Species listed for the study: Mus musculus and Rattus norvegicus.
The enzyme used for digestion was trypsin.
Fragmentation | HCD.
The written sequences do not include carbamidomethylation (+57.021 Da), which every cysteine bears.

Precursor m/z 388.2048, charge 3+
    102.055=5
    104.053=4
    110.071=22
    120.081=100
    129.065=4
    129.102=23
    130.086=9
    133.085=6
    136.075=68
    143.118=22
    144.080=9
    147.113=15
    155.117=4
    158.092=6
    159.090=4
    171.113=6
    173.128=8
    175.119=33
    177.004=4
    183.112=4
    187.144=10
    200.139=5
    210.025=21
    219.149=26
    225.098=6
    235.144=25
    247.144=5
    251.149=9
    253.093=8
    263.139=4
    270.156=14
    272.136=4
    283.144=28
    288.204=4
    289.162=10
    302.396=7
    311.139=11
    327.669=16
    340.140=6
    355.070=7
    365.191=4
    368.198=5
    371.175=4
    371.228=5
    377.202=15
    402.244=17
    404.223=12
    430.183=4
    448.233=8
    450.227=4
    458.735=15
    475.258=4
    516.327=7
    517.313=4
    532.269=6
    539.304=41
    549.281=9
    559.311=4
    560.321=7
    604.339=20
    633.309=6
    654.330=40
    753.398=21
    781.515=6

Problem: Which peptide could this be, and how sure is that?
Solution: VFYVDHINR (99%)

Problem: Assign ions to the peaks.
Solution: 120.08 -> immonium F, 136.08 -> immonium Y, 539.30 -> y4, 654.33 -> y5, 175.12 -> y1, 283.14 -> internal FY-CO, 219.15 -> a2, 235.14 -> internal YV-CO, 110.07 -> immonium H, 753.40 -> y6, 402.24 -> y3, 327.67 -> y5^2, 458.74 -> y7^2, 377.20 -> y6^2, 270.16 -> y4^2, 311.14 -> internal FY, 289.16 -> y2, 251.15 -> internal HI, 253.09 -> internal DH, 158.09 -> y1-NH3, 225.10 -> internal DH-CO, 532.27 -> y8^2, 247.14 -> b2, 368.20 -> y6-H2O^2, 263.14 -> internal YV, 365.19 -> internal HIN, 272.14 -> y2-NH3